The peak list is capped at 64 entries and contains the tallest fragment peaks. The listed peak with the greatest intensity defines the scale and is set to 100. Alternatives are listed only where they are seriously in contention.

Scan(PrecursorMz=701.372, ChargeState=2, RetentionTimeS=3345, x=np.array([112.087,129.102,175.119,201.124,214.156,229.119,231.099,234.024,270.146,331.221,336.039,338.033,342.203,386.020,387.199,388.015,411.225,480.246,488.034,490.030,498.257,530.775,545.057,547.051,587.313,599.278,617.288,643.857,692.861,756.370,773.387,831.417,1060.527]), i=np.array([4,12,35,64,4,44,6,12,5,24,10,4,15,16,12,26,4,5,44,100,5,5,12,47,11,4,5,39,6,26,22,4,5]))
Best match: DILSSLPESERR
Certainty: high
Modified residues: none
Chemical formula: C58H100N18O22
Calculated mass: 1400.7260 Da
Intensity explained: 51%
Backbone bonds with an ion: 6 of 11
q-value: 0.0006
Precursor neutral mass: 1400.729 Da
Ion assignments:
m/z 175.119: y1 +R
m/z 331.221: y2 +R
m/z 773.387: y6
m/z 387.199: y6++
m/z 1060.527: y9 +SSL
m/z 530.775: y9++
m/z 587.313: y10++ +L
m/z 643.857: y11++ +I
m/z 229.119: b2 +DI
m/z 342.203: b3 +L
m/z 756.370: y6-NH3
m/z 411.225: b4-H2O
m/z 498.257: b5-H2O
m/z 201.124: a2
m/z 692.861: prec-NH3++
m/z 599.278: int. PESER
m/z 112.087: imm R-NH3

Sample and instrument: The sample was prepared from Toxoplasma gondii RH. Conditions of this sample: strain: RH; material: tachyzoites (purified from human foreskin fibroblasts); treatment: biotin 160 µM; time: 18 h; medium: D10 medium on human foreskin fibroblasts; extract: streptavidin pull-down of biotinylated proteins, on-bead trypsin digest. The enzyme used for digestion was trypsin. Source instrument: Q Exactive.